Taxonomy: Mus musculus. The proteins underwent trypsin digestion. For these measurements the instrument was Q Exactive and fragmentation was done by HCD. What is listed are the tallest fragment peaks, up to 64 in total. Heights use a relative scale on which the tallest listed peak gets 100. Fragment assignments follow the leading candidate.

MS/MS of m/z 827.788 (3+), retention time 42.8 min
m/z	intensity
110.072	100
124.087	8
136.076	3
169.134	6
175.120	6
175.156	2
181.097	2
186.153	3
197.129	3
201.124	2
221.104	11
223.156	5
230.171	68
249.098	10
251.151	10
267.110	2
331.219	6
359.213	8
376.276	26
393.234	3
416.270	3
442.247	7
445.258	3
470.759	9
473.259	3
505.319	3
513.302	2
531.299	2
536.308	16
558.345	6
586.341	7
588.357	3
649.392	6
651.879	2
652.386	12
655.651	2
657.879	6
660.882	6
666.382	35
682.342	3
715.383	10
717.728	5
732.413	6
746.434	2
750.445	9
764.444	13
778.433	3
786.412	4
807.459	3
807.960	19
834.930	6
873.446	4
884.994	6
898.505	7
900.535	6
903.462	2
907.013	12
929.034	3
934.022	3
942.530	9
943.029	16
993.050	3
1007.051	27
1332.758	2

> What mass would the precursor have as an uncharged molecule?
Evaluating 3 × (m/z − 1.00728) gives 2480.342 Da.

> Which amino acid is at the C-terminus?
Leucine or isoleucine, i.e. L/I.

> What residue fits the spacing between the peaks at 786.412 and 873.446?
A residue mass of 87.032, that of serine (S), matches the observed gap of 87.034.

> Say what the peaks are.
110.072,Imm-H
230.171,whole tag
666.382,b9++
1007.051,b16++
807.960,b12++
943.029,b15++ isotope
764.444,b11++
907.013,b14++
251.151,int HL
715.383,b5
249.098,int EH-H2O
942.530,b15++
359.213,b1
898.505,b14-NH3++
586.341,b4
169.134,int PV-CO
331.219,a1
558.345,a4
223.156,int HL-CO
873.446,b7
786.412,b6
934.022,b15-NH3++
197.129,int PV
445.258,a3
473.259,b3
267.110,int EH
201.124,y2-H2O

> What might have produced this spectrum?
(+229.16)-EGGLEASTK(+229.16)PVSPTAEHLSL (probable, 90%)

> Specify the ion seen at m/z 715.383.
The ion observed at m/z 715.383 is b5. It represents the first 5 residues (EGGLE), charge 1+.